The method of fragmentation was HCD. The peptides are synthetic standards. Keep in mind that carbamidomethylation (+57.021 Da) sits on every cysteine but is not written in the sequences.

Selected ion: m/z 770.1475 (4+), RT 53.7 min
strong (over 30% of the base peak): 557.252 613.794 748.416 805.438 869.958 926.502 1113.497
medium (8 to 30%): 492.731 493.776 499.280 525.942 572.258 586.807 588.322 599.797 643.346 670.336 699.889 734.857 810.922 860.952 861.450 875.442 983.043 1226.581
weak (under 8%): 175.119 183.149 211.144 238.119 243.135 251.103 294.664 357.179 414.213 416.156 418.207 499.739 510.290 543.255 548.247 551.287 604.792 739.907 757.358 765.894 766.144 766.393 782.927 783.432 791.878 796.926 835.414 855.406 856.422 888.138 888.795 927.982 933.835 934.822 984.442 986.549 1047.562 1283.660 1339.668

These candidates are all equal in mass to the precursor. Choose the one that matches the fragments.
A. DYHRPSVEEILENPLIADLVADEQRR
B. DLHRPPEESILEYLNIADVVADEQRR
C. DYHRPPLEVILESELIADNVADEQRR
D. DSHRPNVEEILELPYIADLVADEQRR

A
Count the b and y ions that match: 29 for A, 3 for B, 7 for C and 9 for D.

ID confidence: 0.99
Peak assignments:
175.119,y1
183.149,internal PL-CO
211.144,internal PL
243.135,internal EI
251.103,a2
294.664,y4++
357.179,internal LEN
414.213,internal EQR
416.156,b3
492.731,b8++
493.776,y8++
499.280,y13+++
510.290,internal PLIAD
548.247,b9-H2O++
551.287,y9++
557.252,b9++
572.258,b4
586.807,y10++
588.322,y4
604.792,b10-H2O++
613.794,b10++
643.346,y11++
670.336,b11++
699.889,y12++
734.857,b12++
739.907,y13-NH3++
748.416,y13++
757.358,y6-NH3
765.894,parent-NH3++++
766.144,parent-NH3++++ isotope
766.393,parent-NH3++++ 2nd isotope
791.878,b13++
796.926,y14-NH3++
805.438,y14++
855.406,b7
856.422,y7-NH3
860.952,y15-H2O++
861.450,y15-NH3++
869.958,y15++
888.138,y23+++
926.502,y16++
933.835,y24+++
983.043,y17++
1047.562,y18++
1113.497,b9
1226.581,b10
1339.668,b11